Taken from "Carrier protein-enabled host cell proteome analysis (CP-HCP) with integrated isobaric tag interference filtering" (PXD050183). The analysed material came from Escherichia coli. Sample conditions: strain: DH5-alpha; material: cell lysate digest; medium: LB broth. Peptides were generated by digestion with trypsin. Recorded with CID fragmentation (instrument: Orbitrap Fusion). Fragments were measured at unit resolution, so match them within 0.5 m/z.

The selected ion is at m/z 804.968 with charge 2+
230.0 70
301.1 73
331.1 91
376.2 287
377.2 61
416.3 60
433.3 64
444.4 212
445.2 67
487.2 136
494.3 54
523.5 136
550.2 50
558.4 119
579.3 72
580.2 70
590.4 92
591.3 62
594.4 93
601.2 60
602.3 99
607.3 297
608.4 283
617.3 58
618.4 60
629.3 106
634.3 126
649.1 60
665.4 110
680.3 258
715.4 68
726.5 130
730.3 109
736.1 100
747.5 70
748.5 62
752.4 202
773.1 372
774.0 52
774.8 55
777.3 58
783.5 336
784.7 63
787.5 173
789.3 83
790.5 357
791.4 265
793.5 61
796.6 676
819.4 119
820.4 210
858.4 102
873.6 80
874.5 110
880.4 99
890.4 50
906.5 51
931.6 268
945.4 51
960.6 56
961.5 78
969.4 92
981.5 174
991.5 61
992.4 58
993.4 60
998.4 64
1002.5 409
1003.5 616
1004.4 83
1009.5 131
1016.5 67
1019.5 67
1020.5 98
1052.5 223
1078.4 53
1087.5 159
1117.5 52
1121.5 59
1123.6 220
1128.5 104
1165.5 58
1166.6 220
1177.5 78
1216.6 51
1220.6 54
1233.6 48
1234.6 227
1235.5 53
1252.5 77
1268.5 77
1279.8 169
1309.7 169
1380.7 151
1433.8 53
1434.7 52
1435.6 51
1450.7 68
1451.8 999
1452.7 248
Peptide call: (+229.16)-TLYPDAETIK(+229.16) (98%)
PTMs: a TMT 6/10/11-plex tag on the N-terminus and a TMT 6/10/11-plex tag on K10 | Elemental formula: C68[13C]8H123N13[15N]2O22 | Theoretical neutral mass: 1607.9176 Da | Matched intensity: 18% | Bonds covered: 7 of 9 | Measured neutral mass: 1607.921 Da
Identified fragments:
331.1,b1
376.2,y1
377.2,y1 M+1
416.3,a2
444.4,b2
445.2,b2 M+1
579.3,a3
590.4,y3
607.3,b3
790.5,y5
819.4,b5
890.4,b6
991.5,a7
1002.5,y7
1019.5,b7
1165.5,y8
1233.6,b9